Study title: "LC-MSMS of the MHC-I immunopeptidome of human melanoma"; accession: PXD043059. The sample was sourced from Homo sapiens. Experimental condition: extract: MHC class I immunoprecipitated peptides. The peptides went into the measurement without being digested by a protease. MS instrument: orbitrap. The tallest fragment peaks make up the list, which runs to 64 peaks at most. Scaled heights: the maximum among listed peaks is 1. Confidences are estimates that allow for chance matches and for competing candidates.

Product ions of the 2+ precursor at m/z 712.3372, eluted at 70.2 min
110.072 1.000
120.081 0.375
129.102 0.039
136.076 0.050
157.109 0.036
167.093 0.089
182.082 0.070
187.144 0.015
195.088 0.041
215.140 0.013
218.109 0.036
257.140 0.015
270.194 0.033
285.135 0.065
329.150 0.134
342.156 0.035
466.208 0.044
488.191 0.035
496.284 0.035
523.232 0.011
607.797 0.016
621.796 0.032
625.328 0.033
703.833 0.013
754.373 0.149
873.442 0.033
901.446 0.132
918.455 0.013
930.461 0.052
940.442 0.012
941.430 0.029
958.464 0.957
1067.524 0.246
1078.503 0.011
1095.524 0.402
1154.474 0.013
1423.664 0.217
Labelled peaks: 182.082 -> y(1); 329.150 -> y(2); 466.208 -> y(3); 523.232 -> y(4); 1154.474 -> y(9); 270.194 -> b(2); 496.284 -> b(4); 625.328 -> b(5); 754.373 -> b(6); 901.446 -> b(7); 958.464 -> b(8); 1095.524 -> b(9); 621.796 -> b(10)++; 940.442 -> b(8)-H2O; 941.430 -> b(8)-NH3; 1078.503 -> b(9)-NH3; 873.442 -> a(7); 1067.524 -> a(9); 703.833 -> precursor-NH3++; 1423.664 -> precursor; 167.093 -> int(GH-CO); 195.088 -> int(GH); 257.140 -> int(HF-CO); 285.135 -> int(HF); 342.156 -> int(FGH); 110.072 -> H immonium; 120.081 -> F immonium; 136.076 -> Y immonium
Possible peptides:
#1 RLPEEEFGHFY | 99%
PTMs: none
Elemental formula: C67H90N16O19
Theoretical neutral mass: 1422.6568 Da
Precursor error: +2.1 ppm
Explained intensity: 94%
From protein: Protein flightless-1 homolog (FLII, Q13045)
Organism: Homo sapiens
Precursor neutral mass: 1422.660 Da
Order taken from the database: R1-L2, P3-E4